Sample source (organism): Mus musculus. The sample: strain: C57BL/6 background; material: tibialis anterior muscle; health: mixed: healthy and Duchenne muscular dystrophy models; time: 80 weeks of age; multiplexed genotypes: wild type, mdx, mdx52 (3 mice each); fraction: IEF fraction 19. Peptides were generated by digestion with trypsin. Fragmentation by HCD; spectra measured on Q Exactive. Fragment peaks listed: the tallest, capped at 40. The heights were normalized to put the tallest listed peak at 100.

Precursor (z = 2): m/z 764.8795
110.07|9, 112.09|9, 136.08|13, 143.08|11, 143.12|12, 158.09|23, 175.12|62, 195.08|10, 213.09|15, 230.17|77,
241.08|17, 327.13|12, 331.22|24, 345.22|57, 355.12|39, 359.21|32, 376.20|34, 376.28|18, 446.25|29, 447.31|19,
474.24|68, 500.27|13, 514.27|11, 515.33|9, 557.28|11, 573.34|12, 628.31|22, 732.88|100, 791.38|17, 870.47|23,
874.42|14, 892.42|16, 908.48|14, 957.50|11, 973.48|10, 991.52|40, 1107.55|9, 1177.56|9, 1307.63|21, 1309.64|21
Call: [TMT6plex]-EN[Deamidated]M[Oxidation]AYTVEGIR (99%)
Mods: a TMT 6/10/11-plex tag on the N-terminus, deamidation on N2 and oxidation on M3; Formula: C62[13C]4H106N15[15N]O23S; Monoisotopic mass: 1527.7442 Da; Species: Mus musculus; Observed mass: 1527.744 Da
Peak assignments: 175.12 y1 | 345.22 y3 | 573.34 y5 | 908.48 y8 | 359.21 b1 | 474.24 b2 | 158.09 y1-NH3 | 991.52 y9-CH4SO | 557.28 b3-CH4SO | 628.31 b4-CH4SO | 791.38 b5-CH4SO | 892.42 b6-CH4SO | 1177.56 b9-CH4SO | 331.22 a1 | 446.25 a2 | 732.88 precursor-CH4SO++ | 112.09 imm R-NH3 | 136.08 imm Y | 230.17 whole tag